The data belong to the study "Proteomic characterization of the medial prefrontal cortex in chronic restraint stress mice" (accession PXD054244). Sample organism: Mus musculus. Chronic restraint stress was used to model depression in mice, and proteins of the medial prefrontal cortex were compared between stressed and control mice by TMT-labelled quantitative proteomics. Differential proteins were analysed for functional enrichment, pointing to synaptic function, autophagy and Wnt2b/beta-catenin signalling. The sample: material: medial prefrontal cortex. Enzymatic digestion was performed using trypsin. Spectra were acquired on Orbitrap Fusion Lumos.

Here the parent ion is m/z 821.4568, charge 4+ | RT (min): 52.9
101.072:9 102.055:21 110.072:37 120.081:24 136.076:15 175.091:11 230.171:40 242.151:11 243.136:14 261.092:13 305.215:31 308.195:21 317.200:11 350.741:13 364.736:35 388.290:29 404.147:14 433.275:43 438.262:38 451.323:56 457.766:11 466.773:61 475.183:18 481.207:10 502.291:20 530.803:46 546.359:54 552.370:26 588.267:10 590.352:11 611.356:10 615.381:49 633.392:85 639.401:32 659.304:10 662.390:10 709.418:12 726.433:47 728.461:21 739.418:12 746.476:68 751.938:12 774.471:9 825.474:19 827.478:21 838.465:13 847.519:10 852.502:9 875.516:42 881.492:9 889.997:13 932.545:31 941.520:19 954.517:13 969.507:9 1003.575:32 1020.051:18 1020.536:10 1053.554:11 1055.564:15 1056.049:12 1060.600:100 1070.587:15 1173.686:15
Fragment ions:
y1 +K(+304.21) 451.32
y2 +T 552.37
y3 +S 639.40
y4 +S 726.43
y5 +T 827.48
y6 +N 941.52
y8++ +K(+304.21)E 751.94
y9++ +F 825.47
y10++ +E 890.00
y11++ +E 954.52
y12++ +M 1020.05
y13++ +A 1055.56
b1 +(+304.21)-Q 433.28
b2 +L 546.36
b3 +S 633.39
b4 +L 746.48
b5 +E 875.52
b6 +G 932.55
b7 +A 1003.58
b8 +G 1060.60
b9 +L 1173.69
y7-NH3 1053.55
y10-NH3++ 881.49
b3-H2O 615.38
b4-H2O 728.46
a5 847.52
int(AGL) 242.15
int(LE) 243.14
int(ME) 261.09
int(EFK(+304.21)) 709.42
int(EEFK(+304.21)) 838.47
imm(Q) 101.07
imm(E) 102.06
imm(F) 120.08
intact tag 305.22
Suggested sequence: (+304.21)-QLSLEGAGLAMEEFK(+304.21)ENTSSTK(+304.21)
Confidence in the match: 0.90
Alternative assignments: -
Formula: C124[13C]21H239N29[15N]6O47S
Theoretical neutral mass: 3281.7635 Da
Precursor mass error: +10.5 ppm
Bonds covered: 20 of 21
From protein: Synergin gamma (Synrg, Q5SV85)
Taxon: Mus musculus
Observed mass: 3281.798 Da
Order taken from the database: K15-E16